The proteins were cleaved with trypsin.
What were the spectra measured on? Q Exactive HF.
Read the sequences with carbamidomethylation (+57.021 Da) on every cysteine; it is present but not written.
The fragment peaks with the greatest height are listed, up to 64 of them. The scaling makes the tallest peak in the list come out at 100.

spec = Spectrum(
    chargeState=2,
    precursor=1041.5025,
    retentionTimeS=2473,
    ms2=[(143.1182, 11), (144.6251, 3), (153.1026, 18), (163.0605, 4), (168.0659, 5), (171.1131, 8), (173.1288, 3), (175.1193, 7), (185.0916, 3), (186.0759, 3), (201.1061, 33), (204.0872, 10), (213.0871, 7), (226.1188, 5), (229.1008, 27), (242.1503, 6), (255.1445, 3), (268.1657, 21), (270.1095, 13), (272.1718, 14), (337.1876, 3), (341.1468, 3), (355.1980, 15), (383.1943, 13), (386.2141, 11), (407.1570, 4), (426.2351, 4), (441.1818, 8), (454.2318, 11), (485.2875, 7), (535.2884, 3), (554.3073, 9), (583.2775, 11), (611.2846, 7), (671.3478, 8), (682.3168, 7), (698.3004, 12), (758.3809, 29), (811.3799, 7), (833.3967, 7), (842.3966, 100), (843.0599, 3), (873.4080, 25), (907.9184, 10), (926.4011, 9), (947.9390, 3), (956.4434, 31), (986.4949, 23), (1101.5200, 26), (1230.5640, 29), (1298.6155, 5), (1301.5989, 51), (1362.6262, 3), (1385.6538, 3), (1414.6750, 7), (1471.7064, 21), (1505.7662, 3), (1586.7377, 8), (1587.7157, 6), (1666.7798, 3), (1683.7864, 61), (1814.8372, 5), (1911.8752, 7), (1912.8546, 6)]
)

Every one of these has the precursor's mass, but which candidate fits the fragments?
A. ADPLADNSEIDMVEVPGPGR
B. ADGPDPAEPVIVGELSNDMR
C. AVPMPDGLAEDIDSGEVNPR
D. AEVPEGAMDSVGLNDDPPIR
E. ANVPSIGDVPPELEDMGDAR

Answer: C

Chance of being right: 0.99
Ions assigned: 143.1182 [a2], 153.1026 [b2-18], 171.1131 [b2], 175.1193 [y1], 185.0916 [PD-28 internal], 201.1061 [PM-28 internal], 213.0871 [PD internal], 229.1008 [PM internal], 242.1503 [GLA internal], 255.1445 [y2-17], 268.1657 [b3], 270.1095 [PDG internal], 272.1718 [y2], 383.1943 [PDGL internal], 386.2141 [y3], 441.1818 [PMPD internal], 454.2318 [PDGLA internal], 485.2875 [y4], 583.2775 [PDGLAE internal], 611.2846 [b6], 671.3478 [y6], 758.3809 [y7], 833.3967 [y16-18^2+], 842.3966 [y16^2+], 873.4080 [y8], 907.9184 [y17^2+], 947.9390 [y18-17^2+], 956.4434 [y18^2+], 986.4949 [y9], 1101.5200 [y10], 1230.5640 [y11], 1301.5989 [y12], 1414.6750 [y13], 1471.7064 [y14], 1586.7377 [y15], 1683.7864 [y16], 1814.8372 [y17], 1911.8752 [y18]